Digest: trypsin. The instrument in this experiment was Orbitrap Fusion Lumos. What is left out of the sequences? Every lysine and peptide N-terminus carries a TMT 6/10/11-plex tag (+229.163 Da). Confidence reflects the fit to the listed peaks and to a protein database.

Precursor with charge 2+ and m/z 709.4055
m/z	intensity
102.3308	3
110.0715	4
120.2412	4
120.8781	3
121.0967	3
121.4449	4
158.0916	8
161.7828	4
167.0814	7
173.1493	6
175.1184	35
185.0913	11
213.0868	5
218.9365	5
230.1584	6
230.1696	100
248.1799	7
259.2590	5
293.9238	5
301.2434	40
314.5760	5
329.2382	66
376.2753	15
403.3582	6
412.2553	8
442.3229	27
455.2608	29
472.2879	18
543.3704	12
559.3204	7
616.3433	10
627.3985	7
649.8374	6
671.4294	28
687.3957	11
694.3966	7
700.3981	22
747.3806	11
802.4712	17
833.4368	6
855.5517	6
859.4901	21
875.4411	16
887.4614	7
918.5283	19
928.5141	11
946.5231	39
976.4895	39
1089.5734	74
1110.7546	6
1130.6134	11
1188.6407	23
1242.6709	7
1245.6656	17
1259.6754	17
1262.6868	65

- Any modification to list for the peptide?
  No.

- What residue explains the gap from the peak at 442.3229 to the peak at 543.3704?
  Peak-to-peak difference 101.0475; matches threonine (T), residue mass 101.0477.

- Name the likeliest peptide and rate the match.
  VLTQMGSPSIR [0.99]

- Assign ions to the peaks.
  230.1696	cleaved tag
1089.5734	y10
329.2382	b1
301.2434	a1
976.4895	y9
946.5231	b7
175.1184	y1
455.2608	y4-NH3
671.4294	b4
442.3229	b2
700.3981	precursor-H2O^2
859.4901	b6
918.5283	a7
472.2879	y4
802.4712	b5
875.4411	y8
543.3704	b3
1130.6134	b9
185.0913	int. SP
747.3806	y7
928.5141	b7-H2O
616.3433	y6
158.0916	y1-NH3
167.0814	int. SP-H2O
559.3204	y5

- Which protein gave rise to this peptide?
  Mothers against decapentaplegic homolog (SMAD3, A0A8P0SLD7), residues 594 to 604 (other genes whose proteins hold it: 1).

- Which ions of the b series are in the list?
  b1, b2, b3, b4, b5, b6, b7 and b9.

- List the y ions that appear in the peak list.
  y1, y4, y5, y6, y7, y8, y9 and y10.

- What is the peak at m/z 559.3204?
  The peak at m/z 559.3204 is the ion y5, which here means the last 5 residues (SPSIR), charge 1+.